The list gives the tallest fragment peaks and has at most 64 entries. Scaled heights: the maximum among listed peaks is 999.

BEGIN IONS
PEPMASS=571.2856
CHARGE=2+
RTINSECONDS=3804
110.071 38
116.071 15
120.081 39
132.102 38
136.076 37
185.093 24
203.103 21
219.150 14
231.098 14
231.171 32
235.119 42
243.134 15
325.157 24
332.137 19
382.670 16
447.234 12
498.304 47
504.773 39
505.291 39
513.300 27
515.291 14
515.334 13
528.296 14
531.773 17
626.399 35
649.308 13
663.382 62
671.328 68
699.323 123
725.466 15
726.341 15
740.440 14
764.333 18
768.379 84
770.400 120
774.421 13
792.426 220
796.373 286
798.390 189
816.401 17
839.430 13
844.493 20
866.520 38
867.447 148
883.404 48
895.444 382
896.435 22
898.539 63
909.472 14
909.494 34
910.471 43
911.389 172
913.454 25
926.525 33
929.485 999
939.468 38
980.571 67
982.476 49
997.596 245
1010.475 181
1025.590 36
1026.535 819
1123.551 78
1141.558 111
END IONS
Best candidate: DPHEREFVI (0.99)
Chemical formula: C51H76N14O16; Calculated mass: 1140.5564 Da; Mass error: +0.2 ppm; Matched intensity: 54%; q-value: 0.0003; From protein: SWI/SNF-related matrix-associated actin-dependent regulator of chromatin subfamily D member 1 (SMARCD1, Q96GM5); Protein positions: 330-338; Taxon: Homo sapiens; Precursor neutral mass: 1140.557 Da
Peak identities: y1 +I at 132.10, y2 +V at 231.17, y5 +REF at 663.38, y6 +E at 792.43, y7 +H at 929.49, y8 +P at 1026.54, b6 at 764.33, b6++ at 382.67, b8 +FV at 1010.48, y6-H2O at 774.42, b3-H2O at 332.14, a2 at 185.09, a8 at 982.48, parent at 1141.56, internal-PH at 235.12, internal-PHERE at 649.31, internal-PHEREF at 796.37, imm H at 110.07, imm F at 120.08

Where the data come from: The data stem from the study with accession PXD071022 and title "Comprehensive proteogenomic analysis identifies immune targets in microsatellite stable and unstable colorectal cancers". In terms of species, the sample is from Homo sapiens. Sample conditions: material: primary tumor tissue (large intestine); clinical group: colorectal adenocarcinoma; extract: HLA class I peptides (W6/32 immunoprecipitation). No enzymatic digestion preceded the measurement of these peptides. The peptides were measured on Orbitrap Ascend.